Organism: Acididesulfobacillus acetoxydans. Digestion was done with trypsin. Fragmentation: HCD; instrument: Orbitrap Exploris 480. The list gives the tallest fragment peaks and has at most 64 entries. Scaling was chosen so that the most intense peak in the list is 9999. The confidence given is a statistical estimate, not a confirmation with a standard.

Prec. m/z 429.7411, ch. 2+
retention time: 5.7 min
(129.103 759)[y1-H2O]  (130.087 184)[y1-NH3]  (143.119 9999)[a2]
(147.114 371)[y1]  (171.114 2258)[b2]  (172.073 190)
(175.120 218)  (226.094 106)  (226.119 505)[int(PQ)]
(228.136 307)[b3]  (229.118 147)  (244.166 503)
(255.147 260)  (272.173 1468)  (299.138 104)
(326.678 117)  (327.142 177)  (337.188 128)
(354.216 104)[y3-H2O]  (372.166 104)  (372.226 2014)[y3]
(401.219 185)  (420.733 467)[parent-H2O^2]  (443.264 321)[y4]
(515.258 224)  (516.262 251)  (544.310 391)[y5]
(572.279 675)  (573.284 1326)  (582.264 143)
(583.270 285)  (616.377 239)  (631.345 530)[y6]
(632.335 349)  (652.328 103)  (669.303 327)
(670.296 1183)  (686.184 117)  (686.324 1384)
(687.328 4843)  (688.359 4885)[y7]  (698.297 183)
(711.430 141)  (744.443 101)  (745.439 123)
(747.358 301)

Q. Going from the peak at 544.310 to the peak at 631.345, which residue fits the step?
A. The difference is 87.035, which corresponds to serine (S), residue mass 87.032.

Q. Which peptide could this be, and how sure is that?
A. GLGSTAPQK
Certainty: 99%
Looks chimeric with: GINGNEPR, 2+, precursor 428.72. Ions: 175.120 (y1), 272.173 (y2), 401.219 (y3), 515.258 (y4), 572.279 (y5), 686.324 (y6)